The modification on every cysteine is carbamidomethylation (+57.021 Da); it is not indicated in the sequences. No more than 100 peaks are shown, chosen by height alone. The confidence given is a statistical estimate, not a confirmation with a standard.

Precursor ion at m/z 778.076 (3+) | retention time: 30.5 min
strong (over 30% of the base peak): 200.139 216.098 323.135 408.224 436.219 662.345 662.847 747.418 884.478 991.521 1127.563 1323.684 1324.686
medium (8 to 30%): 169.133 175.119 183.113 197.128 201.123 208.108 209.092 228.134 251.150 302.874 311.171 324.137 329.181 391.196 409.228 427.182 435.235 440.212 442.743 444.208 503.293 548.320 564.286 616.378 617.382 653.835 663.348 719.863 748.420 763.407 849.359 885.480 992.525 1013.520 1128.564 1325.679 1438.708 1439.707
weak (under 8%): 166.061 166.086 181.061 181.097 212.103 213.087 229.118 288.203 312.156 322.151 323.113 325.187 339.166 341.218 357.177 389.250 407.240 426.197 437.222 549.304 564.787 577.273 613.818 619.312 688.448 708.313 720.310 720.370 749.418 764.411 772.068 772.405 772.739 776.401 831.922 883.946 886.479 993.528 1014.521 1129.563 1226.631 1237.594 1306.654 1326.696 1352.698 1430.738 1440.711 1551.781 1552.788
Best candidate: QPNIISQLDPVNEHMLNTIR (prob. 0.99)
Mods: none | Elemental formula: C100H166N30O32S | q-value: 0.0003 | From protein: ATP-dependent RNA helicase A (Dhx9, O70133) | Measured neutral mass: 2331.206 Da | Order not fixed by the main ion series: Q1-I5, S6-Q7
Ion assignments: y1 175.119, y2 288.203, y3 389.250, y4 503.293, y5 616.378, y6 747.418, y7 884.478, y7²⁺ 442.743, y8 1013.520, y9 1127.563, y9²⁺ 564.286, y10 1226.631, y10²⁺ 613.818, y11 1323.684, y11²⁺ 662.345, y12 1438.708, y12²⁺ 719.863, y13 1551.781, y13²⁺ 776.401, y15²⁺ 883.946, y11-NH3 1306.654, y11-NH3²⁺ 653.835, y14-NH3²⁺ 831.922, b2-H2O 208.108, b2-NH3 209.092, b3-H2O 322.151, b3-NH3 323.135, b4-H2O 435.235, b4-NH3 436.219, b5-H2O 548.320, b5-NH3 549.304, b7-H2O 763.407, b9-H2O 991.521, b13-H2O 1430.738, parent-H2O³⁺ 772.068, internal PV-CO 169.133, internal IS-H2O 183.113, internal PV 197.128, internal NI-CO 200.139, internal IS 201.123, internal PN 212.103, internal DP 213.087, internal SQ 216.098, internal NI 228.134, internal LD 229.118, internal PVN 311.171, internal DPV 312.156, internal PNI 325.187, internal ISQ 329.181, internal NII 341.218, internal QLD 357.177, internal DPVN 426.197, internal PVNE 440.212, internal SQLD 444.208, internal PVNEH 577.273, internal PVNEHM 708.313, b3-NH3 13C 324.137, b4-NH3 13C 437.222, y9²⁺ 13C 564.787, y5 13C 617.382, y11²⁺ 13C 662.847, y11²⁺ 13C2 663.348, y12²⁺ 13C 720.370, y6 13C 748.420, y6 13C2 749.418, b7-H2O 13C 764.411, parent-H2O³⁺ 13C 772.405, parent-H2O³⁺ 13C2 772.739, y7 13C 885.480, y7 13C2 886.479, b9-H2O 13C 992.525, b9-H2O 13C2 993.528, y8 13C 1014.521, y9 13C 1128.564, y9 13C2 1129.563, y11 13C 1324.686, y11 13C2 1325.679, y12 13C 1439.707, y12 13C2 1440.711, y13 13C 1552.788

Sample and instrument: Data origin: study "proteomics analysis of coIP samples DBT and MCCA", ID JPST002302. Sample from Mus musculus. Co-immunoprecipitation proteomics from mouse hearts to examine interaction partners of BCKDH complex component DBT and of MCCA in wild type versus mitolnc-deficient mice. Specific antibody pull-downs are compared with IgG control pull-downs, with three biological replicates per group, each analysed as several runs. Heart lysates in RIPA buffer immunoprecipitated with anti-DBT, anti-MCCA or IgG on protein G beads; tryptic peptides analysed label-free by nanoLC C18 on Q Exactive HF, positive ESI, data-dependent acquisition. Recorded for this sample: genotype: wild type; treatment: IgG control pull-down. Proteolytic enzyme: trypsin. How were the ions fragmented? By HCD.